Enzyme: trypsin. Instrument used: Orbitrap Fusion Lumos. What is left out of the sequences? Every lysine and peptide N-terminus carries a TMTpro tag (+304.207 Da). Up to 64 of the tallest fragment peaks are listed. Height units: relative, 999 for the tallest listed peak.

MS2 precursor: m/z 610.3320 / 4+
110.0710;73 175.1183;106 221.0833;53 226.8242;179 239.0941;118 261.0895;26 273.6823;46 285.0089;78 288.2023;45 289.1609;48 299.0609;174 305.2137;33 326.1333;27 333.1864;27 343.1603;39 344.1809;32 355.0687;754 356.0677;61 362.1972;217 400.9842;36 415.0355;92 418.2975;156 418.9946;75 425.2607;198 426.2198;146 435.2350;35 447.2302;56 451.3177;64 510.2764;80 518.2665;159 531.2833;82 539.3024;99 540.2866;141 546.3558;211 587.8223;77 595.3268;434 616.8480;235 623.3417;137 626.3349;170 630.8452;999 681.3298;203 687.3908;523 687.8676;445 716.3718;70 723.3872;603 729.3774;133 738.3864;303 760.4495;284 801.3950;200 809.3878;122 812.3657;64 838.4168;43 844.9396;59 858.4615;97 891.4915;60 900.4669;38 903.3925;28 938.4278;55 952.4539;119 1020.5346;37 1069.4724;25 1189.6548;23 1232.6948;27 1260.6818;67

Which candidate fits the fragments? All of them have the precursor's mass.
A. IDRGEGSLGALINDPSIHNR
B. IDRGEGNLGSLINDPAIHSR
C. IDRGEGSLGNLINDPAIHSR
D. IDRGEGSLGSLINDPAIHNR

IDRGEGSLGALINDPSIHNR, listed as A. The b and y ion matches total 17 for A, 2 for B, 5 for C and 8 for D.

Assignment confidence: 0.99
Fragment annotation:
110.0710  Imm-H
175.1183  y1
289.1609  y2
305.2137  cleaved tag
343.1603  internal IND
362.1972  y6++
418.2975  b1
426.2198  y3
435.2350  internal PSIH
510.2764  b7++
539.3024  y4
595.3268  b9++
626.3349  y5
630.8452  b10++
687.3908  b11++
723.3872  y6
838.4168  y7
858.4615  b14++
952.4539  y8
1189.6548  b9
1232.6948  a10
1260.6818  b10